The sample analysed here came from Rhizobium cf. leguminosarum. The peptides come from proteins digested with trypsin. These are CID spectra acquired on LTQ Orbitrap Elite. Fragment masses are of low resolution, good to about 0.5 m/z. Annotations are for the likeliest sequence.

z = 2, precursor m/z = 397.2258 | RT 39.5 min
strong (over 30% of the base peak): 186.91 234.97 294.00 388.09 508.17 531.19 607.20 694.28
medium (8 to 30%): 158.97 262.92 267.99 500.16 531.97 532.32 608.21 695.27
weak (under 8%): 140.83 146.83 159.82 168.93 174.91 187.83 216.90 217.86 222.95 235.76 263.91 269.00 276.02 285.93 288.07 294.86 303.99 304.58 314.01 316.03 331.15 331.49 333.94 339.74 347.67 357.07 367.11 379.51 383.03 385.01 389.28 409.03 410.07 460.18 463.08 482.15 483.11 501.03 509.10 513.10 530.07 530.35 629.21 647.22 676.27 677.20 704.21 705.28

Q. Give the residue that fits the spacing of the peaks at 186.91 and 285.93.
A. Between the peaks lies a gap of 99.02, matching valine (V), for which the residue mass is 99.07.

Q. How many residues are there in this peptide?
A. Residue count: 7.

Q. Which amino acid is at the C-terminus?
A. Lysine, written K.

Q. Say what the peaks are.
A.
| m/z | ion |
|---|---|
| 146.83 | y1 |
| 158.97 | a2 |
| 186.91 | b2 |
| 267.99 | b3-H2O |
| 285.93 | b3 |
| 294.00 | y2 |
| 303.99 | y5^2 |
| 385.01 | b4 |
| 388.09 | prec-H2O^2 |
| 409.03 | y3 |
| 410.07 | y3 M+1 |
| 482.15 | b5-H2O |
| 500.16 | b5 |
| 501.03 | b5 M+1 |
| 508.17 | y4 |
| 509.10 | y4 M+1 |
| 607.20 | y5 |
| 608.21 | y5 M+1 |
| 647.22 | b6 |
| 694.28 | y6 |
| 695.27 | y6 M+1 |

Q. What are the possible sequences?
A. {"VSVVDFK": 0.99}

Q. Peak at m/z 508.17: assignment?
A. m/z 508.17 is y4: the last 4 residues (VDFK), charge 1+.

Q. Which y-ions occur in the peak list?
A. y1, y2, y3, y4, y5 and y6.

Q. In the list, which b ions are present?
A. b2, b3, b4, b5 and b6.

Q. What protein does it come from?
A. Glyceraldehyde-3-phosphate dehydrogenase (B5P46_16110, A0A4Q1U0G1, Rhizobium leguminosarum), residues 241 to 247 (not unique: other genes encoding it, 7).